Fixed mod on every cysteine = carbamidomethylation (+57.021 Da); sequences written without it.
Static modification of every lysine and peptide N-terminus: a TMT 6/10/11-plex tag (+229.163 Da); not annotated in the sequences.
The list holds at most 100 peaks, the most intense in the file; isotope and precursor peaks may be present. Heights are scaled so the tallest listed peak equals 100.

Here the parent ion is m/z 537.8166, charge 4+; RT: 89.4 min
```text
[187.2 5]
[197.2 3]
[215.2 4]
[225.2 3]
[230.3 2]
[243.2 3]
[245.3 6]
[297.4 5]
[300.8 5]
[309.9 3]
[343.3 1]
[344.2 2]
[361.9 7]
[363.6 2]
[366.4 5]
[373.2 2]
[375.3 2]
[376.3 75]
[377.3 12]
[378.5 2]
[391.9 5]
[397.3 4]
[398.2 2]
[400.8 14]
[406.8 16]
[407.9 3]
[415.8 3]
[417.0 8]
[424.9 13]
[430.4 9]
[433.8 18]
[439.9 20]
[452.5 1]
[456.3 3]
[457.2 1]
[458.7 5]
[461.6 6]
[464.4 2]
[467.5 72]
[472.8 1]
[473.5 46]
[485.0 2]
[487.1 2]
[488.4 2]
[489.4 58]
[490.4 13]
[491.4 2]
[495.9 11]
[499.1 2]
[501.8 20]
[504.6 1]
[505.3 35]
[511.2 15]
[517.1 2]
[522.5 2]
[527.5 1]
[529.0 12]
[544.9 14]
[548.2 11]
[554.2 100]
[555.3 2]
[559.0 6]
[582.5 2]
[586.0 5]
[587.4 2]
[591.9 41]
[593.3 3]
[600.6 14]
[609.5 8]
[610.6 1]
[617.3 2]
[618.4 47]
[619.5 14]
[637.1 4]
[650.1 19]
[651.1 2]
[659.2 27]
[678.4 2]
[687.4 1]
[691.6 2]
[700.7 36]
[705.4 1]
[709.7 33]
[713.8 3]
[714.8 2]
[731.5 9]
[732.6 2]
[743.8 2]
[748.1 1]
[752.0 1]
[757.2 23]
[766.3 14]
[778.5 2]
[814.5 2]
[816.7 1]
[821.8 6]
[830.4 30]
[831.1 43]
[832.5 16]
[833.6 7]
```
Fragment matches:
- 376.3: y1
- 377.3: y1 isotope
- 406.8: b9 3+
- 439.9: b10 3+
- 456.3: b2
- 457.2: b2 isotope
- 473.5: b11 3+
- 489.4: y2
- 511.2: b12 3+
- 554.2: b13 3+
- 591.9: b14 3+
- 593.3: b3
- 609.5: b9 2+
- 618.4: y3
- 619.5: y3 isotope
- 650.1: b10-H2O 2+
- 659.2: b10 2+
- 700.7: b11-H2O 2+
- 709.7: b11 2+
- 731.5: y4
- 732.6: y4 isotope
- 757.2: b12-H2O 2+
- 766.3: b12 2+
- 778.5: y12 2+
- 814.5: y5-H2O
- 830.4: b13 2+
- 832.5: y5
- 833.6: y5 isotope
Match: LLHEAEGHTVTIELK (very high)
Mods: only the fixed ones | Formula: C91[13C]8H164N22[15N]2O28 | Precursor mass error: +0.8 ppm | Intensity explained: 60% | Backbone bonds with an ion: 8 of 14 | Source protein: Small nuclear ribonucleoprotein Sm D3 (PAPYR_3121, A0ABQ8UPX6) | Organism: Paratrimastix pyriformis | Neutral mass: 2147.237 Da

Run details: The sample was prepared from Paratrimastix pyriformis. Conditions of this sample: material: cells; tmt channels: differential centrifugation subcellular fractions (LOPIT). The sample was digested using trypsin. Acquisition details: instrument Orbitrap Fusion, fragmentation CID. Fragments were measured at unit resolution, so match them within 0.5 m/z.